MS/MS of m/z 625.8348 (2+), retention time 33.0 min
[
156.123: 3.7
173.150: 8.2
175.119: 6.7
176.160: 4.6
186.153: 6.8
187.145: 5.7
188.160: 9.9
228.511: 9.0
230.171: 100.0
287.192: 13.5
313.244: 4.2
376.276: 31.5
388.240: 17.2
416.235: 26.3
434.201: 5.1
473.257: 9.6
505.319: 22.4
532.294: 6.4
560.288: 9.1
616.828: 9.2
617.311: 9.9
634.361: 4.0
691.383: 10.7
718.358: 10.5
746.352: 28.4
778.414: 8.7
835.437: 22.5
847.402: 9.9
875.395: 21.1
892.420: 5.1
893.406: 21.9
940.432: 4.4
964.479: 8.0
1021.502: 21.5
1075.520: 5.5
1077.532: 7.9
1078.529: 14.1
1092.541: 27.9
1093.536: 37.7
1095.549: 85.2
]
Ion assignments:
230.171 tag ion
287.192 b1
376.276 y1
388.240 a2
416.235 b2
473.257 b3
505.319 y2
532.294 a4
560.288 b4
616.828 parent-H2O 2+
617.311 b5
634.361 y3
691.383 y4
718.358 a6
746.352 b6
778.414 y5
835.437 y6
847.402 a7
875.395 b7
964.479 y7
Top candidate: (tmt)-GEGSGEEK(tmt)
Certainty: very high
Lower-ranked matches: none close
Modifications: a TMT 6/10/11-plex tag on the N-terminus and a TMT 6/10/11-plex tag on K8
Molecular formula: C46[13C]8H89N11[15N]2O20
Monoisotopic mass: 1249.6556 Da
Precursor mass error: -0.4 ppm
Explained intensity: 56%
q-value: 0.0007
Observed mass: 1249.655 Da
Specificity: one end was not made by the enzyme
Residues the ladder does not order: none

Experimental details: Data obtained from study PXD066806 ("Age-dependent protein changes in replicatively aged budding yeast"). The biological material was derived from Saccharomyces cerevisiae. The sample: strain: BY4743 (diploid); material: isolated nuclei. Peptides were generated by digestion with trypsin. Acquisition instrument: Q Exactive.